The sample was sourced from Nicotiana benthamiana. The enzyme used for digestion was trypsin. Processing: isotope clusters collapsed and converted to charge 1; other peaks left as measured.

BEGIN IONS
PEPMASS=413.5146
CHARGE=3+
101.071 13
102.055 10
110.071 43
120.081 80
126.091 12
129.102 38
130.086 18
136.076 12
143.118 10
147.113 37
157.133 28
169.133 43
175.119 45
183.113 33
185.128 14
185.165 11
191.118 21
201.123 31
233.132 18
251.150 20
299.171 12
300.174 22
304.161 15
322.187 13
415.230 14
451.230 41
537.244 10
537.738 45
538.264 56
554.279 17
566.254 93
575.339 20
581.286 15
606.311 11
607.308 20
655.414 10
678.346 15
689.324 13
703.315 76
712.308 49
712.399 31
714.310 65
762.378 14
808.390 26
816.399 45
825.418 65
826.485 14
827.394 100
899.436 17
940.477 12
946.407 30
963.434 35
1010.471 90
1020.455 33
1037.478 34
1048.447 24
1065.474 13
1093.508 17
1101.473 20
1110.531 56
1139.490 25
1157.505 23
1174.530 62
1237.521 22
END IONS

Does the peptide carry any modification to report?
Yes. Modification(s): oxidation on M1 and oxidation on M3.

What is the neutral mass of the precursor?
1237.522 Da, where the mass equals 3 times (m/z − 1.00728).

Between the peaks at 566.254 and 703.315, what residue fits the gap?
The spacing of 137.061 matches histidine (H), whose residue mass is 137.059.

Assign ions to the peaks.
y_1 at 175.12, y_2 at 304.16, y_3 at 451.23, y_4 at 566.25, y_5 at 703.32, y_6 at 816.40, y_7 at 963.43, y_7-64 at 899.44, y_7-17 at 946.41, y_8-18^2+ at 537.24, y_8-17^2+ at 537.74, imm Q at 101.07, imm E at 102.06, imm H at 110.07, imm F at 120.08

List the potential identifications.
{"M[Oxidation]QM[Oxidation]LHDFER": "99%"}

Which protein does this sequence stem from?
Nuclear matrix constituent protein 1-like protein isoform X1 (LOC104233303, A0A1U7X2D8, Nicotiana sylvestris), residues 609 to 617; number of other genes with the same peptide: 1.

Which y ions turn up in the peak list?
y1, y2, y3, y4, y5, y6 and y7.

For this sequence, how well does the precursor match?
m/z (calc) = 413.5146; error = 0.0 ppm.